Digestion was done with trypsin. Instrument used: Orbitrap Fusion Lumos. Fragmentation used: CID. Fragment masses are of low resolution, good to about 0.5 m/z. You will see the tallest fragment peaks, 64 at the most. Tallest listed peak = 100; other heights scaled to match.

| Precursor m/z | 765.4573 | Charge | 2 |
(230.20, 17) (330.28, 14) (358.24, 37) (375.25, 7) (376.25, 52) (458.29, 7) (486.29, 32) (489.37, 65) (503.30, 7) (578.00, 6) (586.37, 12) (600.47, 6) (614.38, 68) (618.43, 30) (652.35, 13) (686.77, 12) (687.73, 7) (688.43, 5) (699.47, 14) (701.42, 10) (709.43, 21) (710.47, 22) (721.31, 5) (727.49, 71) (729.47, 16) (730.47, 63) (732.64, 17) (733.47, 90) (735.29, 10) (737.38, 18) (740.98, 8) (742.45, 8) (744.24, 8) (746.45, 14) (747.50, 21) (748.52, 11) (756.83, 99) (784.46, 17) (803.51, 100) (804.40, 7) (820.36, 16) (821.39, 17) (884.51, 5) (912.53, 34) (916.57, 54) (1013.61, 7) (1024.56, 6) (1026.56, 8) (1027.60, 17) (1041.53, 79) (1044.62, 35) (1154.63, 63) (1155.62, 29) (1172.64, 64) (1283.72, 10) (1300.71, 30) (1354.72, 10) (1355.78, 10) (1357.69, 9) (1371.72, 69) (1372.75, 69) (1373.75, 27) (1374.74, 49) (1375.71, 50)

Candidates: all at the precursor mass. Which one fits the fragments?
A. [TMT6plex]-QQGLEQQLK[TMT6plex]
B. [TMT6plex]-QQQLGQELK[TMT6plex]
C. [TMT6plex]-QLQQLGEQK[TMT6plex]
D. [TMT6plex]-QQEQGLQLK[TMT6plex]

B, [TMT6plex]-QQQLGQELK[TMT6plex]. Matched b and y ions by option: 9 for A, 18 for B, 8 for C and 11 for D.

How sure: near certain
Peak identities: 376.25 is y1; 489.37 is y2; 618.43 is y3; 746.45 is y4; 803.51 is y5; 916.57 is y6; 1044.62 is y7; 1172.64 is y8; 358.24 is b1; 486.29 is b2; 614.38 is b3; 727.49 is b4; 784.46 is b5; 912.53 is b6; 1041.53 is b7; 1154.63 is b8; 600.47 is y3-H2O; 729.47 is y4-NH3; 1026.56 is y7-H2O; 1027.60 is y7-NH3; 709.43 is b4-H2O; 710.47 is b4-NH3; 1024.56 is b7-NH3; 330.28 is a1; 458.29 is a2; 586.37 is a3; 699.47 is a4; 884.51 is a6; 1013.61 is a7; 756.83 is precursor-H2O++; 804.40 is y5 isotope